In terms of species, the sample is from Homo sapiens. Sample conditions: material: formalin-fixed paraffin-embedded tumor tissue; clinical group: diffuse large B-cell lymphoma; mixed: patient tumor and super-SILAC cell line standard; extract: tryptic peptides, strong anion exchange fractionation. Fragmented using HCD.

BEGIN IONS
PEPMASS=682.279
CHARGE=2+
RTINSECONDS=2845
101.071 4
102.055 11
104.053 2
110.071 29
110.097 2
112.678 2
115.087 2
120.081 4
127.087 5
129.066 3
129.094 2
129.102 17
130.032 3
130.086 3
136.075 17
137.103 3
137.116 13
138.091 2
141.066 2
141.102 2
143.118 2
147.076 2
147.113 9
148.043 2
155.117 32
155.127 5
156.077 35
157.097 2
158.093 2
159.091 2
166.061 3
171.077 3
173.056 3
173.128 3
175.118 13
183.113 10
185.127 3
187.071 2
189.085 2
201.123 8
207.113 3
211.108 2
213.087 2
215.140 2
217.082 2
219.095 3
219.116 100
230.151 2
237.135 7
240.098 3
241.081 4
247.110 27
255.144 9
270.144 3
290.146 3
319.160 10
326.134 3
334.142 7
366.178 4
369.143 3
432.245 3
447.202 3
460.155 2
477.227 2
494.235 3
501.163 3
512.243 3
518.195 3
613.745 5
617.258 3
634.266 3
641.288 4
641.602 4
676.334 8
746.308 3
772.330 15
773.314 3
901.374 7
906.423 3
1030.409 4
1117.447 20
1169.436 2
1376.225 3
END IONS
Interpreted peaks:
101.071 → imm Q
102.055 → imm E
104.053 → imm M
110.071 → imm H
156.077 → y1
183.113 → b2-CH4SO
189.085 → int(SE-CO)
217.082 → int(SE)
219.116 → a2
237.135 → y2-H2O
247.110 → b2
255.144 → y2
270.144 → b3-CH4SO
334.142 → b3
366.178 → y3-NH3
494.235 → y4-H2O
512.243 → y4
641.288 → y5
772.330 → y6
901.374 → y7
1030.409 → y8
1117.447 → y9
Possible identities:
- M(ox)VSEEMEEQVH, 99%
PTMs: oxidation on M1 | Explained intensity: 53% | Backbone bonds with an ion: 8 of 10 | Source protein: Kinesin-like protein KIF2C (KIF2C, Q99661) | Location: 164-174 | Protein's organism: Homo sapiens | Residues whose order the peaks leave open: M1-V2, E8-Q9